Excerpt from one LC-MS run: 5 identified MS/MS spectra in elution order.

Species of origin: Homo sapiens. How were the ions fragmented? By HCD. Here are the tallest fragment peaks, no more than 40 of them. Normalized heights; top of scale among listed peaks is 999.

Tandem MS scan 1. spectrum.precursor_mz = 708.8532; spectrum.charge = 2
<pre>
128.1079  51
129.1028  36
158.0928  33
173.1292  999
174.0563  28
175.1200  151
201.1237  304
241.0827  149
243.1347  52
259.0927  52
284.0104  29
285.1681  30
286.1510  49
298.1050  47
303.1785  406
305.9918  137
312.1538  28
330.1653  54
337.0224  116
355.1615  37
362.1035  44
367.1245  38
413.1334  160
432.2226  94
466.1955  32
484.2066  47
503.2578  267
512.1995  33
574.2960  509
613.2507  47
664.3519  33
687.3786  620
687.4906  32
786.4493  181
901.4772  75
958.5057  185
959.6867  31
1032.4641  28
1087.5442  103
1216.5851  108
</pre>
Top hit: SIEEGDVLAAEQR
Probability: 0.99
Precursor error: +1.8 ppm | Bond coverage: 11 of 12
Explained peaks:
y1-NH3	158.0928
a2	173.1292
y1	175.1200
b2	201.1237
int EE-H2O	241.0827
int IE	243.1347
int EE	259.0927
y2-H2O	285.1681
y2-NH3	286.1510
y2	303.1785
b3-H2O	312.1538
b3	330.1653
y3	432.2226
y4	503.2578
y5	574.2960
b6-H2O	613.2507
y6	687.3786
y7	786.4493
y8	901.4772
y9	958.5057
y10	1087.5442
y11	1216.5851

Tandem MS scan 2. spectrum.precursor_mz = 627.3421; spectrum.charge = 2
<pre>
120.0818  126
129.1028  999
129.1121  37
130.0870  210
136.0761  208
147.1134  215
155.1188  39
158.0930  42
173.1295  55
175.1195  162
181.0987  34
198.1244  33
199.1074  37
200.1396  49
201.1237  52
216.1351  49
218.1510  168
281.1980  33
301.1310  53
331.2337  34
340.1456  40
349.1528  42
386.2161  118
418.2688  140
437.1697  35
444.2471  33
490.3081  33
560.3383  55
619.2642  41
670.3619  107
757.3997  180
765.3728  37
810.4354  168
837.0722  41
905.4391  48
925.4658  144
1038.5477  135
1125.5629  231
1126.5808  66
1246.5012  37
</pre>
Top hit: KSLDSYAASLAK
Probability: 0.99
Precursor error: +2.7 ppm | Bond coverage: 10 of 11
Explained peaks:
y1-H2O	129.1028
y1-NH3	130.0870
imm(Y)	136.0761
y1	147.1134
b2-H2O	198.1244
b2-NH3	199.1074
y2-H2O	200.1396
y2-NH3	201.1237
b2	216.1351
y2	218.1510
y3	331.2337
y4	418.2688
int DSYA	437.1697
b4	444.2471
y6	560.3383
b7	765.3728
y8	810.4354
b9-H2O	905.4391
y9	925.4658
y10	1038.5477
y11	1125.5629

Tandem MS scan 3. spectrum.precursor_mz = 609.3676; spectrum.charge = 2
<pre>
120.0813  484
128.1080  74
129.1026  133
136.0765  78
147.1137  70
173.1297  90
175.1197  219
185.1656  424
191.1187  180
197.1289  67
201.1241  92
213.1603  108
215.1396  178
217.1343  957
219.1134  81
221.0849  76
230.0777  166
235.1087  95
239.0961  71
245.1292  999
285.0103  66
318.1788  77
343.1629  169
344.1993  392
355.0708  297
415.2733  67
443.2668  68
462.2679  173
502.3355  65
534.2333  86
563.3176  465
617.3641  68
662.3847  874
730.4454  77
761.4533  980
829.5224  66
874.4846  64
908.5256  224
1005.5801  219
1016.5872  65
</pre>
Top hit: VLPFVVTSSIR
Probability: 0.99
Precursor error: +2.2 ppm | Bond coverage: 7 of 10
Explained peaks:
imm(F)	120.0813
int VT-CO	173.1297
y1	175.1197
a2	185.1656
int VT	201.1241
b2	213.1603
int PF-CO	217.1343
int PF	245.1292
int PFV	344.1993
int PFVV	443.2668
y4	462.2679
y5	563.3176
y6	662.3847
y7	761.4533
y8	908.5256
y9	1005.5801

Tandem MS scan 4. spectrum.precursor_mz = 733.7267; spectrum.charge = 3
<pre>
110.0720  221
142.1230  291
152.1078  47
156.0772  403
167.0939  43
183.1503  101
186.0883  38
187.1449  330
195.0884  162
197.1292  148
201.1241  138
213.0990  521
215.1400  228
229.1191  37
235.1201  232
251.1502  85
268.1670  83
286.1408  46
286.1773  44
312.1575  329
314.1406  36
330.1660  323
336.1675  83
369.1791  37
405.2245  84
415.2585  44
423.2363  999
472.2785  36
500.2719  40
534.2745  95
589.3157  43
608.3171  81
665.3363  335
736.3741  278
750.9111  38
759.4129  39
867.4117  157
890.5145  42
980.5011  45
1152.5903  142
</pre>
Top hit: ITDLGLSPHLTALMAGGQPLGH
Probability: 0.99
Precursor error: +3.0 ppm | Bond coverage: 12 of 21
Explained peaks:
imm(H)	110.0720
y1	156.0772
int GQ	186.0883
a2	187.1449
y2-H2O	195.0884
b2-H2O	197.1292
int LS	201.1241
y2	213.0990
b2	215.1400
int DL	229.1191
int PH	235.1201
int HL	251.1502
int PLG	268.1670
int DLG	286.1408
int LTA	286.1773
b3-H2O	312.1575
b3	330.1660
y4-H2O	405.2245
y4	423.2363
a5	472.2785
b5	500.2719
y5-NH3	534.2745
y6	608.3171
y7	665.3363
y8	736.3741
y9	867.4117
y10	980.5011
y12	1152.5903

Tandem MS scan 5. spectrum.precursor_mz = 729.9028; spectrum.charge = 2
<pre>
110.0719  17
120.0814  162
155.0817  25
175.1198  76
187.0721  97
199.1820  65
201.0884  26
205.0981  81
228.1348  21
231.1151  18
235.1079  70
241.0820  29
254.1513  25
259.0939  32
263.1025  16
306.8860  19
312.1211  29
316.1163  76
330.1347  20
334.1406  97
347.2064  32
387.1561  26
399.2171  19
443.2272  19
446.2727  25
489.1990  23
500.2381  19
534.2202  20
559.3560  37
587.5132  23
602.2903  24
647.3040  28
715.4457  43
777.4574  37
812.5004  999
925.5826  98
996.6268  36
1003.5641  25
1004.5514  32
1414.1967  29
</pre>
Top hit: FGEEALPGVLVTAR
Probability: 0.99
Precursor error: +2.2 ppm | Bond coverage: 10 of 13
Explained peaks:
imm(F)	120.0814
int PG	155.0817
y1	175.1198
int GE	187.0721
int EA	201.0884
b2	205.0981
int EE-H2O	241.0820
int PGV	254.1513
int EE	259.0939
int GEE	316.1163
b3	334.1406
y3	347.2064
y4	446.2727
b5	534.2202
y5	559.3560
b6	647.3040
y7	715.4457
y8	812.5004
y9	925.5826
y10	996.6268